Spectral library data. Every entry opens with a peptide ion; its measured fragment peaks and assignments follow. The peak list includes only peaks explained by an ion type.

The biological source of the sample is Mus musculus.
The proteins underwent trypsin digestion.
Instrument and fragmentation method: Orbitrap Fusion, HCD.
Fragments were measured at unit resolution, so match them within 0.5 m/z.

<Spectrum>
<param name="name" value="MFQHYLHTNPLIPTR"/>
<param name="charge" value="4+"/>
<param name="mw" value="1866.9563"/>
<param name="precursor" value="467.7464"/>
<mz>136.15 175.18 187.28 251.11 276.24 350.25 373.26 374.22 479.37 486.31 487.43 577.65 586.69 635.21 691.91 707.27 820.33 821.34 957.35 958.45 1172.51 1173.56</mz>
<relInt>55 148 174 54 77 357 1000 213 82 259 111 224 715 210 77 22 29 16 20 13 36 23</relInt>
<label>"Imm-Y" "y1+" "y3++" "a2+" "y2+" "y9+++" "y3+" "y3+ 13C" "b7++" "y4+" "y4+ 13C" "b9-H2O++" "b9++" "b10++" "b11++" "b5+" "b6+" "b6+ 13C" "b7+" "b7+ 13C" "b9+" "b9+ 13C"</label>
</Spectrum>
P(correct): 0.99

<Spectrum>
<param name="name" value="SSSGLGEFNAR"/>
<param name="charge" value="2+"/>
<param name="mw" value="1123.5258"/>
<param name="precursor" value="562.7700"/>
<mz>147.17 175.18 244.16 301.16 360.26 507.32 553.74 636.35 675.36 693.34 694.31 788.40 806.42 807.42 863.42 864.40 950.44</mz>
<relInt>132 206 122 126 73 226 168 140 56 1000 349 39 138 61 237 118 206</relInt>
<label>"a2+" "y1+ or b2+" "b3-H2O+" "b4-H2O+" "y3+" "y4+" "prec-H2O++" "y5+" "y6-H2O+" "y6+" "y6+ 13C" "y7-H2O+" "y7+" "y7+ 13C" "y8+" "y8+ 13C" "y9+ or b10+"</label>
</Spectrum>
P(correct): 0.99

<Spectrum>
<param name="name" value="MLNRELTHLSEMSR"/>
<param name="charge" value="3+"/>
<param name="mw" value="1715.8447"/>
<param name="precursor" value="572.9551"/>
<mz>175.05 197.05 217.04 227.12 262.13 393.24 430.33 489.36 498.18 567.18 598.26 609.27 610.22 722.36 723.38 736.73 757.33 793.53 840.42 858.45 960.46 995.44 996.46</mz>
<relInt>358 509 264 123 155 131 476 418 379 471 248 1000 382 772 264 214 155 223 252 663 75 122 90</relInt>
<label>"y1+" "y3++" "a2+" "b2-H2O+" "y2+" "y3+" "y7++" "b8-H2O++" "b8++ or b4-NH3+" "prec-H2O+++" "b10++" "y5+" "y5+ 13C" "y6+" "y6+ 13C" "y12++" "b6+" "y13++" "b7-H2O+" "b7+" "y8+" "b8+" "b8+ 13C"</label>
</Spectrum>
P(correct): 0.99